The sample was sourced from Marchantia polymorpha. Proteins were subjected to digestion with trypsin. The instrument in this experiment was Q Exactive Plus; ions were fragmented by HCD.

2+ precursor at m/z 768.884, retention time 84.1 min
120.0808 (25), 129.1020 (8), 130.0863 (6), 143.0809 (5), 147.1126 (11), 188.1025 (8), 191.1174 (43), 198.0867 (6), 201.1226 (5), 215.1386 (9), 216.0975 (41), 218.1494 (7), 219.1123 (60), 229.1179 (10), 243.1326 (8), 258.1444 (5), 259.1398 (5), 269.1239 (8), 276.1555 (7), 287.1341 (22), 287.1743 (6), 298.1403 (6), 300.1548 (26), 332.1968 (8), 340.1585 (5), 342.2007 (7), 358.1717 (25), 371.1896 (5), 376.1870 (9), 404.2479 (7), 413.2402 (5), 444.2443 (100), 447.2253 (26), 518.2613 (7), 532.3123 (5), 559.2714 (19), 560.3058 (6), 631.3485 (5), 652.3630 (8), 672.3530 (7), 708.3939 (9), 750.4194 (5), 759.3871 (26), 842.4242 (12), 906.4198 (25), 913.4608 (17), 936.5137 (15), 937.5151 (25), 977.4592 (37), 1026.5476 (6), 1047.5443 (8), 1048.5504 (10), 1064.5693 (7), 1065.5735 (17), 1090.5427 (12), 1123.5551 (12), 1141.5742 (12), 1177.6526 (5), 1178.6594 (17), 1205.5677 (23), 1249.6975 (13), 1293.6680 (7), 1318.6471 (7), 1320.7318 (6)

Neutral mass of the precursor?
Using (m/z − 1.00728) × 2, the mass is 1535.753 Da.

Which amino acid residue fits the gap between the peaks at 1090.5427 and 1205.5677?
Observed difference: 115.0250. Matching residue: aspartate (D). Residue mass: 115.0269.

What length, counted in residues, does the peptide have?
The peptide is 14 residues long.

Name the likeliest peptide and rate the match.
{"AFIDLAM[Oxidation]SIDPAEK": "99%"}

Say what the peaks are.
120.08 is F immonium; 129.10 is y1-H2O+; 130.09 is y1-NH3+; 147.11 is y1+; 191.12 is a2+; 201.12 is int SI; 219.11 is b2+; 229.12 is int ID; 258.14 is y2-H2O+; 276.16 is y2+; 298.14 is int PAE; 300.15 is int DLA; 332.20 is b3+; 342.20 is int IDL; 371.19 is y7-H2O++; 376.19 is int FID; 413.24 is int IDLA; 444.24 is y4+; 447.23 is b4+; 532.31 is a5+; 559.27 is y5+; 560.31 is b5+; 631.35 is b6+; 672.35 is y6+; 759.39 is y7+; 842.42 is y8-CH4SO+; 906.42 is y8+; 913.46 is y9-CH4SO+; 977.46 is y9+; 1026.55 is y10-CH4SO+; 1090.54 is y10+; 1141.57 is y11-CH4SO+; 1205.57 is y11+; 1318.65 is y12+
Probable co-eluting peptide: NTAALQGNITFSVAK (2+, m/z 767.92): 216.10 is b2+; 218.15 is y2+; 287.13 is b3+; 358.17 is b4+; 404.25 is y4+; 652.36 is y6+; 936.51 is y9+; 1064.57 is y10+; 1177.65 is y11+